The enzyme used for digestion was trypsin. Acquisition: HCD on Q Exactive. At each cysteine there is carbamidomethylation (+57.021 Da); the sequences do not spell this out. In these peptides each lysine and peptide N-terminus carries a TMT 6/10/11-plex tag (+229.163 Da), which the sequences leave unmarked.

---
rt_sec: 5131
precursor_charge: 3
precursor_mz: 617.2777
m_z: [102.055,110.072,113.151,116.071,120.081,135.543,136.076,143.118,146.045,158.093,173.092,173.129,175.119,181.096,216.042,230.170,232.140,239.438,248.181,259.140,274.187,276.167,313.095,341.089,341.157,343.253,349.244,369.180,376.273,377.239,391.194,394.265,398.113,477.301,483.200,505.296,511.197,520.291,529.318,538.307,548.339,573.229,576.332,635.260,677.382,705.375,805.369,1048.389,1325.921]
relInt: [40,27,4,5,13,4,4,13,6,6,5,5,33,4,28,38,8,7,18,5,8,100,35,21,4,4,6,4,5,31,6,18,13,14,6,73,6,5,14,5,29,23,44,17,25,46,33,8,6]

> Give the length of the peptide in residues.
It contains 13 residues.

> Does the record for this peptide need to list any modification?
Yes. What should be reported: phosphorylation on Y6.

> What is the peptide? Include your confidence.
FQAEPY[Phospho]GLEDDTR
Probability correct: 0.99

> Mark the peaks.
102.055 (imm. E), 120.081 (imm. F), 136.076 (imm. Y), 158.093 (y1-NH3), 175.119 (y1), 216.042 (imm. Y(ph)), 230.170 (whole tag), 259.140 (y2-NH3), 276.167 (y2), 313.095 (int. PY[Phospho]-CO), 341.089 (int. PY[Phospho]), 349.244 (a1), 377.239 (b1), 391.194 (y3), 398.113 (int. PY[Phospho]G), 477.301 (a2), 505.296 (b2), 511.197 (int. PY[Phospho]GL), 548.339 (a3), 573.229 (y9++), 576.332 (b3), 635.260 (y5), 677.382 (a4), 705.375 (b4), 805.369 (y7), 1048.389 (y8)

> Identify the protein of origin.
Splicing regulator ARVCF (ARVCF, O00192), residues 254 to 266.

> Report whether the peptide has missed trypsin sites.
No.

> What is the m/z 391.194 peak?
Assignment for m/z 391.194: y3, i.e. the last 3 residues (DTR), charge 1+.